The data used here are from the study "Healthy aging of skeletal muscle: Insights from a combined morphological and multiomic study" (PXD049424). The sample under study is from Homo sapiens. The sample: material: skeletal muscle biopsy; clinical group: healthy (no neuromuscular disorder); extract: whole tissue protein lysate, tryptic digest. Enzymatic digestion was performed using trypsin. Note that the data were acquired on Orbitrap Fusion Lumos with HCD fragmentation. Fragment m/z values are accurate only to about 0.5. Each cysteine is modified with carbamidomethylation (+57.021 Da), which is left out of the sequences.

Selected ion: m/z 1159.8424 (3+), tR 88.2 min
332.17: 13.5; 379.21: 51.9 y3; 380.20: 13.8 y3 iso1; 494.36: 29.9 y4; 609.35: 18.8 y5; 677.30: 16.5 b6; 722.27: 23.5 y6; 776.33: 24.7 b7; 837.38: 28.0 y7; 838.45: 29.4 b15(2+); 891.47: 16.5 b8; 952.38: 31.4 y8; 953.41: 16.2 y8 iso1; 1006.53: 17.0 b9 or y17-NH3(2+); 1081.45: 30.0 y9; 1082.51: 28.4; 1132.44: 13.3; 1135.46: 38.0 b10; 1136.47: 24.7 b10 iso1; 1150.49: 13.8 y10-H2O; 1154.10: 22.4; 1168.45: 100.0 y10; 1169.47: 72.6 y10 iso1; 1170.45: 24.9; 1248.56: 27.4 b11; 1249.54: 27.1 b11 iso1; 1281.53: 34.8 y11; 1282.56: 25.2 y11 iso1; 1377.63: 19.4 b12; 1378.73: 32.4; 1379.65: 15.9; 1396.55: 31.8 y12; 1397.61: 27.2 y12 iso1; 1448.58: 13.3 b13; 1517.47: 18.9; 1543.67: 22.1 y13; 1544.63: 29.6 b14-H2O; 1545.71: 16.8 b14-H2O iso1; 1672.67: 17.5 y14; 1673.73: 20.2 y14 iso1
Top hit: KADYQAVDDEIEANLEEFDISEDDIDDGFR isolated at M+1, 70%; alternatively KADYQAVDDEIEAN(deam)LEEFDISEDDIDDGFR, 20%
From protein: Calpain-2 catalytic subunit (CAPN2, P17655)
Position in protein: 506-535
Organism: Homo sapiens